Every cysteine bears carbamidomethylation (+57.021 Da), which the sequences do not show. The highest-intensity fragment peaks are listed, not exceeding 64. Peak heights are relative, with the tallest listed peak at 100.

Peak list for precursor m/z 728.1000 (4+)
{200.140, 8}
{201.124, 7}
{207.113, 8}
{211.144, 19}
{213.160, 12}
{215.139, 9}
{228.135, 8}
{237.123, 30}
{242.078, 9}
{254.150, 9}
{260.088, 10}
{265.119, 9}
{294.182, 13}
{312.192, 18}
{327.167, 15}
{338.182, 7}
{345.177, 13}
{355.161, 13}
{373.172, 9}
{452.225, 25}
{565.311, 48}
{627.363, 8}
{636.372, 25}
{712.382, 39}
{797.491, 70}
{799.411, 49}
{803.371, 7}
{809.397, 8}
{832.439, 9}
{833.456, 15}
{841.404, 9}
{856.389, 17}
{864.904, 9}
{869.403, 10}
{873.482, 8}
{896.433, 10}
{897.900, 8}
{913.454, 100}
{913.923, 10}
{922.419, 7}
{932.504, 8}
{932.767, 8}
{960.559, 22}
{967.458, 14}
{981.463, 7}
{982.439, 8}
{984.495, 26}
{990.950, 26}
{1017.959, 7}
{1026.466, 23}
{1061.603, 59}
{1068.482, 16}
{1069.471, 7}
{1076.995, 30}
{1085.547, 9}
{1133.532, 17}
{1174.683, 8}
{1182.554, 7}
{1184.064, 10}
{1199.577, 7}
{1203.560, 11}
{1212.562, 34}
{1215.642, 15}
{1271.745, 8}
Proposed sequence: LGN[Deamidated]SIGTLTAHDRDEENTANSFLNYR
Reliability: 95%
Other contenders: LGNSIGTLTAHDRDEENTANSFLNYR via the M+1 peak, 5%
Modifications: deamidation on N3; Calculated monoisotopic mass: 2908.3587 Da; Mass error: +4.2 ppm; Intensity explained: 59%; Cleavages seen: 19 of 25; Source protein: Cadherin-17 (CDH17, Q12864); Residues the ladder does not order: G2-S4, R13-E16, Y25-R26
Peak annotations (first sequence): int. LN-CO (200.140) | int. SI (201.124) | int. TL (215.139) | int. LN (228.135) | int. GN[Deamidated]S-H2O (242.078) | int. GN[Deamidated]S (260.088) | y(2) (338.182) | a(4) (345.177) | b(4)-H2O (355.161) | b(4) (373.172) | y(3) (452.225) | y(4) (565.311) | y(5) (712.382) | y(6) (799.411) | y(14)-NH3^2 (856.389) | y(14)^2 (864.904) | y(7)-NH3 (896.433) | y(7) (913.454) | y(15)^2 (922.419) | y(25)^3 (932.767) | y(8)-NH3 (967.458) | y(16)-NH3^2 (982.439) | y(8) (984.495) | y(16)^2 (990.950) | y(17)-NH3^2 (1017.959) | y(17)^2 (1026.466) | y(18)-NH3^2 (1068.482) | y(18)^2 (1076.995) | y(9) (1085.547) | y(19)^2 (1133.532) | y(10)-NH3 (1182.554) | y(20)^2 (1184.064) | y(10) (1199.577) | y(21)-H2O^2 (1203.560) | y(21)^2 (1212.562)

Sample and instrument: The sample was obtained from Homo sapiens. The protease used was trypsin. Fragmentation was carried out by HCD.